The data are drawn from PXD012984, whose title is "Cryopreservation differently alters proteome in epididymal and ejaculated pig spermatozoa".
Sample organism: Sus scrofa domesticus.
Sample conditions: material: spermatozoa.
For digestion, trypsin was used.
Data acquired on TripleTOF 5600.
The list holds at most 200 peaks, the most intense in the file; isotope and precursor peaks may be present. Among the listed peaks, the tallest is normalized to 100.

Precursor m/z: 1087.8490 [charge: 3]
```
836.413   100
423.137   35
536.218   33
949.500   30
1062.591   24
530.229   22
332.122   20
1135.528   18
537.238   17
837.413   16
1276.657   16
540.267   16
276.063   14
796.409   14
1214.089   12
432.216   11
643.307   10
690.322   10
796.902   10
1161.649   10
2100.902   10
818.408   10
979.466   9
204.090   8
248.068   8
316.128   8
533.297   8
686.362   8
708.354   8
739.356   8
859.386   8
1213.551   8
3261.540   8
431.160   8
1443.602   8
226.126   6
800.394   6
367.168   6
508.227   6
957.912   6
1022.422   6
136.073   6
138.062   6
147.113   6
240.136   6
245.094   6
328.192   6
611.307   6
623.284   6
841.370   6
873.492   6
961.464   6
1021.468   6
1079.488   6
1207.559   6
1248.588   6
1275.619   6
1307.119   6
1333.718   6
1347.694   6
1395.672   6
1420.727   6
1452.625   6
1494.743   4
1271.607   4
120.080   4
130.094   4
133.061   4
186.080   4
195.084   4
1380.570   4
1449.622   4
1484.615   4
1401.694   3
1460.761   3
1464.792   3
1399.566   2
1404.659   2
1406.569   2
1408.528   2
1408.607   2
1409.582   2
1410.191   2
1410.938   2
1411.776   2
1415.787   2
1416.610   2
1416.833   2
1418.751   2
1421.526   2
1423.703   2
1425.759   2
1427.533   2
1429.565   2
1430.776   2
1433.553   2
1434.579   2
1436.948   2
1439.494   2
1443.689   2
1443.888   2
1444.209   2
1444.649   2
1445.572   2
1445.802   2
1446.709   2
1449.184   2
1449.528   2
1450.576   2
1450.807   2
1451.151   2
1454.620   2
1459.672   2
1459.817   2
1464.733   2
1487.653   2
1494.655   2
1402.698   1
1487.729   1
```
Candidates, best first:
#1 DC(cam)FIIYQGHHGDVGAPM(ox)ADVILPGAAYTEK: near certain, 99%
Modifications: carbamidomethylation on C2 and oxidation on M17 | Elemental formula: C145H217N37O45S2 | Precursor mass error: -0.6 ppm | Share of listed intensity explained: 53% | Bonds covered: 17 of 29 | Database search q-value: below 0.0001 | Residues the ladder does not order: D1-C2, Y6-D12, V13-A15, G24-A25, Y27-E29
Ions assigned: 120.08 (immonium F), 136.07 (immonium Y), 147.11 (y1), 245.09 (internal PM(ox)), 248.07 (a2), 276.06 (b2), 423.14 (b3), 431.16 (internal PM(ox)AD), 530.23 (internal PM(ox)ADV), 536.22 (b4), 540.27 (y4), 611.31 (y5), 643.31 (internal PM(ox)ADVI), 739.36 (y7), 796.41 (y15++), 818.41 (y8-H2O), 836.41 (y8), 837.41 (y8 isotope), 949.50 (y9), 957.91 (b17++), 1062.59 (y10), 1161.65 (y11), 1213.55 (b22++), 1276.66 (y12), 1307.12 (y25++), 1347.69 (y13), 1443.60 (b12), 1494.74 (y14), 2100.90 (b19), 3261.54 (parent)